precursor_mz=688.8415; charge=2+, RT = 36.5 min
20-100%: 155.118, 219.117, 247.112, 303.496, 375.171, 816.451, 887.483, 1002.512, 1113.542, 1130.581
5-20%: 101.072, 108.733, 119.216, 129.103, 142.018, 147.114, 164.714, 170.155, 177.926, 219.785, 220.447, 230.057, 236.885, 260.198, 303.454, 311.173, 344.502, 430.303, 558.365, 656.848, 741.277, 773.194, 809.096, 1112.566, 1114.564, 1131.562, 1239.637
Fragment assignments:
m/z 147.114: y1
m/z 260.198: y2
m/z 430.303: y4
m/z 558.365: y5
m/z 816.451: y7
m/z 887.483: y8
m/z 1002.512: y9
m/z 1130.581: y10
m/z 247.112: b2
m/z 375.171: b3
m/z 129.103: y1-H2O
m/z 1112.566: y10-H2O
m/z 1113.542: y10-NH3
m/z 311.173: b3-CH4SO
m/z 219.117: a2
m/z 656.848: prec-CH4SO++
m/z 101.072: imm Q
ID: M[Oxidation]VQDAEEQGLLK (99%)
Molecular formula: C57H97N15O22S
Calculated monoisotopic mass: 1375.6653 Da
Cleavages seen: 8 of 11
Species: Drosophila melanogaster
Stretches of unproven order: M1-V2, G9-L10

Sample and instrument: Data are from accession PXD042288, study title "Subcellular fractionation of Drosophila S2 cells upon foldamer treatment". In terms of species, the sample is from Drosophila melanogaster. Experimental condition: material: cultured cells; medium: Schneider's Drosophila medium; time: 48 h. Proteins were proteolysed with trypsin. The fragmentation method was HCD, and the measurements were made on Q Exactive HF.